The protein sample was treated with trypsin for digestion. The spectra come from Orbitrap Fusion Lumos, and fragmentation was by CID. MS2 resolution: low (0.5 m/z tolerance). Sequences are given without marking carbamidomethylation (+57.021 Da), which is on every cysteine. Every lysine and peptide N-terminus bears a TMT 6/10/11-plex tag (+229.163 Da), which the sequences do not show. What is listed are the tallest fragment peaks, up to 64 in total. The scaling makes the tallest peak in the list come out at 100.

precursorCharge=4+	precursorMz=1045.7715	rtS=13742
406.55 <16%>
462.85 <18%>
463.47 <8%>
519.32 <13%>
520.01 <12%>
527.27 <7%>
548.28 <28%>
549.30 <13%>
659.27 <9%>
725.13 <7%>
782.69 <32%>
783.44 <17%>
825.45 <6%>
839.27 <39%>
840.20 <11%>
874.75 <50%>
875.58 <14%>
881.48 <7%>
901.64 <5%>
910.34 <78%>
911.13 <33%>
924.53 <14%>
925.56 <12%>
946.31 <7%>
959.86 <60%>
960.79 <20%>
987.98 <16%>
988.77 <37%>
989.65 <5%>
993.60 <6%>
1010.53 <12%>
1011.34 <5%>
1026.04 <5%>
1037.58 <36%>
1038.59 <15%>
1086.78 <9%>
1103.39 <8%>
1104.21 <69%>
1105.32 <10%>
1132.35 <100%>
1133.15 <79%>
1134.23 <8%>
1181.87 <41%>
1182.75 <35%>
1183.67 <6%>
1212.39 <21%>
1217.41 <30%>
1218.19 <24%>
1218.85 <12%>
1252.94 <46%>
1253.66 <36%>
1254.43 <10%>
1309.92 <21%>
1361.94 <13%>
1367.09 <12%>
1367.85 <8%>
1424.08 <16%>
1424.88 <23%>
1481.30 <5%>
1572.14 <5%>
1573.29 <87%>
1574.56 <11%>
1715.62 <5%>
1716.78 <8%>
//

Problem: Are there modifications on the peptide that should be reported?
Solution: Nope.

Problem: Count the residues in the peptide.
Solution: Residues: 35.

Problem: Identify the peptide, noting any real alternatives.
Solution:
* TITHELLPSINDIAAVGPESFYATNDHYFADPYLR: 0.99

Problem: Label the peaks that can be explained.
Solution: 406.55 [b5++], 462.85 [b6++], 519.32 [b7++], 527.27 [b3-H2O], 548.28 [y4], 549.30 [y4 iso1], 725.13 [b11++], 782.69 [b12++], 783.44 [a5], 839.27 [b13++], 874.75 [b14++], 881.48 [y7], 910.34 [b15++], 924.53 [b6], 959.86 [b16++], 987.98 [b17++], 1037.58 [b7], 1038.59 [b7 iso1], 1103.39 [y18++], 1132.35 [y19++], 1181.87 [y20++], 1217.41 [y21++], 1252.94 [y22++], 1367.09 [y24++], 1424.08 [y25++], 1572.14 [y28++]

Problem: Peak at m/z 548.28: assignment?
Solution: m/z: 548.28 | Ion: y4 | Description: the last 4 residues (PYLR), charge 1+

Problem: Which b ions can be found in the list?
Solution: b5, b6, b7, b11, b12, b13, b14, b15, b16 and b17.